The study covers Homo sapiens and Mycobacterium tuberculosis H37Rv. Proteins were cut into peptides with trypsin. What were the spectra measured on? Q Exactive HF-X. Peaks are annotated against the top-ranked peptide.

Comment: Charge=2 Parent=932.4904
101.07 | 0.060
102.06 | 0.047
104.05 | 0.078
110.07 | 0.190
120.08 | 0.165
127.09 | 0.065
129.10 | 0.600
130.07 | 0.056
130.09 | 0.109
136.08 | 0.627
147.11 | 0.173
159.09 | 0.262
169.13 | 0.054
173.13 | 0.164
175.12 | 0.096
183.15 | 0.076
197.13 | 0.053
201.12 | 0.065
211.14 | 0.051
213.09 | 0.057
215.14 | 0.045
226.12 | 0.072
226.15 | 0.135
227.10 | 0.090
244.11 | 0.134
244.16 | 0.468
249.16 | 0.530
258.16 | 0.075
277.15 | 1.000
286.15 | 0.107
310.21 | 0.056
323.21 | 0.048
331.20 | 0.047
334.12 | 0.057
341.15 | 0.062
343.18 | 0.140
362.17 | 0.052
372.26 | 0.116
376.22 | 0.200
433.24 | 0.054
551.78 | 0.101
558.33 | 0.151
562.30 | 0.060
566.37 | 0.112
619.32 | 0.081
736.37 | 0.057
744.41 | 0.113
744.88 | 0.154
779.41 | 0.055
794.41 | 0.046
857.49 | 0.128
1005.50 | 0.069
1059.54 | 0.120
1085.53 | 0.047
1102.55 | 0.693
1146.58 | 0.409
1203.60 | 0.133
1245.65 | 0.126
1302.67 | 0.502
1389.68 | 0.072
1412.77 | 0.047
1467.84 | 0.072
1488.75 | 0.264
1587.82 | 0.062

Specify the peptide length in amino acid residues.
16 residues.

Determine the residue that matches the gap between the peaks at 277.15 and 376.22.
Difference 99.07, in line with valine (V) (residue mass 99.07).

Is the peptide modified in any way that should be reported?
No modifications to list.

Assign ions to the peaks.
Imm-E	102.06
y1-H2O	129.10
y1-NH3	130.09
Imm-Y	136.08
y1	147.11
Imm-W	159.09
y2-H2O	226.15
WG internal	244.11
y2	244.16
a2	249.16
VW-CO internal	258.16
b2	277.15
VW internal	286.15
VWG internal	343.18
y3	372.26
b3	376.22
y5	558.33
b4	562.30
b5	619.32
y13-NH3++	736.37
y6	744.41
y13++	744.88
y14++	794.41
y7	857.49
y9	1059.54
b10-H2O	1102.55
y10	1146.58
y11	1245.65
y12	1302.67
y13	1488.75
y14	1587.82

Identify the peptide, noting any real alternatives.
1. YLVWGVSSDLWGEKPK | very strong

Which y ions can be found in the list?
y1, y2, y3, y5, y6, y7, y9, y10, y11, y12, y13 and y14.

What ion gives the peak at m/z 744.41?
At m/z 744.41: y6, corresponding to the last 6 residues (WGEKPK), charge 1+.

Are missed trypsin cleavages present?
No, none.

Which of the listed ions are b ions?
b2, b3, b4 and b5.